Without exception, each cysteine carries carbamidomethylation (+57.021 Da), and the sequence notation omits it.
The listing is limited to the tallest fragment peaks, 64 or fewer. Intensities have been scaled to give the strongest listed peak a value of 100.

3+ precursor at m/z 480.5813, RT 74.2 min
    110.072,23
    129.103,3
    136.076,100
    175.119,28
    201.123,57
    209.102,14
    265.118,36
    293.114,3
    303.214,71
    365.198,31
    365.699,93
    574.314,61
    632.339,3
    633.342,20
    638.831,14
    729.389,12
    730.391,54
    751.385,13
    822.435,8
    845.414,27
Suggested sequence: YESFLRPEDKR 0.90
Mods: none; Formula: C64H98N18O20; Theoretical neutral mass: 1438.7205 Da; From protein: Glutathione S-transferase family protein (PP_0335, Q88QZ9); Species: Pseudomonas putida; Observed mass: 1438.722 Da; Residues whose order the peaks leave open: S3-D9
Assigned peaks:
    110.072,23 (?)
    129.103,3 (?)
    136.076,100 (immonium Y)
    175.119,28 (y1)
    201.123,57 (?)
    209.102,14 (?)
    265.118,36 (a2)
    293.114,3 (b2)
    303.214,71 (y2)
    365.198,31 (?)
    365.699,93 (?)
    574.314,61 (y9++)
    632.339,3 (?)
    633.342,20 (?)
    638.831,14 (y10++)
    729.389,12 (?)
    730.391,54 (?)
    751.385,13 (?)
    822.435,8 (?)
    845.414,27 (?)

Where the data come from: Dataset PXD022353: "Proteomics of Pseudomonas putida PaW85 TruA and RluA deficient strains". The sample analysed here came from Pseudomonas putida KT2440. Sample details: strain: PaW85 (KT2440 isogenic); material: whole cells; genotype: wild type; medium: M9 glucose + casamino acids; time: mid-log phase. Enzyme: trypsin. Instrument of acquisition: LTQ Orbitrap XL.